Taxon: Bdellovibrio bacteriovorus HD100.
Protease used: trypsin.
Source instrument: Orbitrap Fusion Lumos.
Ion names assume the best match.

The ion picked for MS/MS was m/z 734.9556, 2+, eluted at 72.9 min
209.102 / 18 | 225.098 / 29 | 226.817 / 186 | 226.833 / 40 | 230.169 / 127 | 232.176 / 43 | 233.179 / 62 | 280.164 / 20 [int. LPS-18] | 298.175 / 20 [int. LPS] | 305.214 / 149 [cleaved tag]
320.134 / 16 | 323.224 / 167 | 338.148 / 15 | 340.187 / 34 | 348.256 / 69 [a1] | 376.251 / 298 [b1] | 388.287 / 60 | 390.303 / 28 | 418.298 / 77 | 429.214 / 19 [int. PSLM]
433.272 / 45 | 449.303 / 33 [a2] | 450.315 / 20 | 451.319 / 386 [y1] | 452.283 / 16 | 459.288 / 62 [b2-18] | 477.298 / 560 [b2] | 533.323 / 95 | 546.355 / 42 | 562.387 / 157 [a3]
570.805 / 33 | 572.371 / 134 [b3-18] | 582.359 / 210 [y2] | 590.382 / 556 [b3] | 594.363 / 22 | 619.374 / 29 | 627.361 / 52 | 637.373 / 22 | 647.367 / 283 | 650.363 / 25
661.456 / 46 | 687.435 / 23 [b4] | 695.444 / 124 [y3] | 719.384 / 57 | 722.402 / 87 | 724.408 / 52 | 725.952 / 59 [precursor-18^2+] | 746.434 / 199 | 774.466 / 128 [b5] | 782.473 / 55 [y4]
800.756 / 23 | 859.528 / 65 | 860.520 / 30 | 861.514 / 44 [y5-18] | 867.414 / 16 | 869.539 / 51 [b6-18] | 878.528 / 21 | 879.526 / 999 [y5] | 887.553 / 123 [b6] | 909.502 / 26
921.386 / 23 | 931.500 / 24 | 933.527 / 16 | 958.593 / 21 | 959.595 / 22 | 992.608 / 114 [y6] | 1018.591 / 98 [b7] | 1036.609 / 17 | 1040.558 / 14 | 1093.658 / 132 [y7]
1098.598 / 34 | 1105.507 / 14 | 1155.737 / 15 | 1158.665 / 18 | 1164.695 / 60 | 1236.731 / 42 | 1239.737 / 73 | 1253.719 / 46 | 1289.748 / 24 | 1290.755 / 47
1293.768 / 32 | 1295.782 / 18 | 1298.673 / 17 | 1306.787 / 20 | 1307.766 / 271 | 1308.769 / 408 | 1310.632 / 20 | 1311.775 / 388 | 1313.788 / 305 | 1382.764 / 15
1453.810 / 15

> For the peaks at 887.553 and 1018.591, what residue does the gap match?
The difference is 131.038, which corresponds to methionine (M), residue mass 131.040.

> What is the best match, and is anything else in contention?
[TMTpro]-ATLPSLMK[TMTpro] (99%)

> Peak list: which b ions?
b1, b2, b3, b4, b5, b6 and b7.

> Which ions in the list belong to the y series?
y1, y2, y3, y4, y5, y6 and y7.

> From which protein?
Thioesterase (Bd0556, Q6MQC0), residues 121 to 128.